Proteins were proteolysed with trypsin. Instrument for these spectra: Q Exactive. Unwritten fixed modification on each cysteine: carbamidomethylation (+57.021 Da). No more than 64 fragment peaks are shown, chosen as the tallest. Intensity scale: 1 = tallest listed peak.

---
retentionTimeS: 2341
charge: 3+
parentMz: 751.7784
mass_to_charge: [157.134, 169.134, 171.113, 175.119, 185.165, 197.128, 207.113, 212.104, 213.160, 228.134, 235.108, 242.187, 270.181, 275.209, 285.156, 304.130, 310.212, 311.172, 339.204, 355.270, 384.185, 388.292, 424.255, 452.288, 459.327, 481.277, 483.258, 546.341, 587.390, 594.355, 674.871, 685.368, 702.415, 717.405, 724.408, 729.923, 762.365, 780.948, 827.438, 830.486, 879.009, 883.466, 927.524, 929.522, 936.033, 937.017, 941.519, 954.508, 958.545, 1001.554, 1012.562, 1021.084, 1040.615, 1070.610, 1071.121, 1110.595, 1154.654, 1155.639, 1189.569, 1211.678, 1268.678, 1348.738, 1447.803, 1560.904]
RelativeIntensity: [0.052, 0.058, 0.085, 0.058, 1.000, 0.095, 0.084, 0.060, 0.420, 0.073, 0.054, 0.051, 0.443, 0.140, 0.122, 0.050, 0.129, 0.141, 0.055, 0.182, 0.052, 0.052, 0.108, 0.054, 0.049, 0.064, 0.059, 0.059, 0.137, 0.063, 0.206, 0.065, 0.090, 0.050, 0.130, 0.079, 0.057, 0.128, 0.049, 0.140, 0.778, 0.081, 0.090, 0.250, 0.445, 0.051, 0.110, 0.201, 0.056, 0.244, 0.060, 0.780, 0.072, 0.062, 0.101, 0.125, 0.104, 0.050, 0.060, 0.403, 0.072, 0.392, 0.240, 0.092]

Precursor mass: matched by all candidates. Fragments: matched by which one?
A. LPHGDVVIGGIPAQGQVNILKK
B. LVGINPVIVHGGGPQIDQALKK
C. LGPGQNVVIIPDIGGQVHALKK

Best fit: B
Count of matched b and y ions: 4 for A, 22 for B and 5 for C.

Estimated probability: 0.99
Identified fragments: 185.165: a2 | 1021.084: y20++ | 879.009: y17++ | 936.033: y18++ | 270.181: b3 | 213.160: b2 | 1211.678: y12 | 1348.738: y13 | 1447.803: y14 | 674.871: y13++ | 311.172: internal NPV | 275.209: y2 | 830.486: y16++ | 587.390: y5 | 724.408: y14++ | 310.212: internal PVI | 780.948: y15++ | 285.156: internal GIN | 424.255: internal INPV | 1154.654: y11 | 1071.121: y21++ 13C | 197.128: internal PV | 1560.904: y15 | 702.415: y6 | 927.524: y18-NH3++ | 171.113: internal GI | 228.134: internal IN | 1040.615: y9 | 594.355: b6 | 1070.610: y21++ | 212.104: internal NP | 1012.562: y20-NH3++ | 546.341: internal PVIVH | 169.134: internal PV-CO | 339.204: internal PQI | 388.292: y3 | 242.187: a3 | 459.327: y4